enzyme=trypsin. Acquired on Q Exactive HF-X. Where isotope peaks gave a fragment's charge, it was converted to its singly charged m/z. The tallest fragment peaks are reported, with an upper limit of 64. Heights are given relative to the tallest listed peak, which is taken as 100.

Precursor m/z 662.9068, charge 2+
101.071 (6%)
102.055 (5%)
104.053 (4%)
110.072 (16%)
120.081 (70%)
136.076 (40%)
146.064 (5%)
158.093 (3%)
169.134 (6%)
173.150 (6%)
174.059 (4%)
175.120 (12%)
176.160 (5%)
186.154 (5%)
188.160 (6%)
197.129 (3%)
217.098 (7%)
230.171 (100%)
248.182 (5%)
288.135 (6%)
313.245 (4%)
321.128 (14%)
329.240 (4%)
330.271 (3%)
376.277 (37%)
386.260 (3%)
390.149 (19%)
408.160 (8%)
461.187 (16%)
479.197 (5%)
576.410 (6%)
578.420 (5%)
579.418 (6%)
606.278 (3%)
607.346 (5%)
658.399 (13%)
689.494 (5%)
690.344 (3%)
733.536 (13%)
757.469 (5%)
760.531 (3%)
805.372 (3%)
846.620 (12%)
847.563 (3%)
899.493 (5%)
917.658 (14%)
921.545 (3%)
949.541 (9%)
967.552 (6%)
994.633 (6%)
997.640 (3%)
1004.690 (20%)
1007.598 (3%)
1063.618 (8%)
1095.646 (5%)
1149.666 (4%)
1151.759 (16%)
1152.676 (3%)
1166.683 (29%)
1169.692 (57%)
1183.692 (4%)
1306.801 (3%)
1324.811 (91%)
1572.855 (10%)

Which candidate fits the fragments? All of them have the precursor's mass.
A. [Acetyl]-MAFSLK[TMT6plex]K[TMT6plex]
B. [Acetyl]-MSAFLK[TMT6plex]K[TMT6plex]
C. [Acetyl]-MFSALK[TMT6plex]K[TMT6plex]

Answer: C ([Acetyl]-MFSALK[TMT6plex]K[TMT6plex]).

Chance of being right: 99%
Matched peaks: 104.053: imm. M, 120.081: imm. F, 146.064: a1, 174.059: b1, 230.171: intact tag, 321.128: b2, 376.277: y1, 390.149: b3-H2O, 408.160: b3, 461.187: b4-H2O, 479.197: b4, 733.536: y2, 846.620: y3, 917.658: y4, 921.545: a6, 949.541: b6, 1004.690: y5, 1151.759: y6, 1324.811: precursor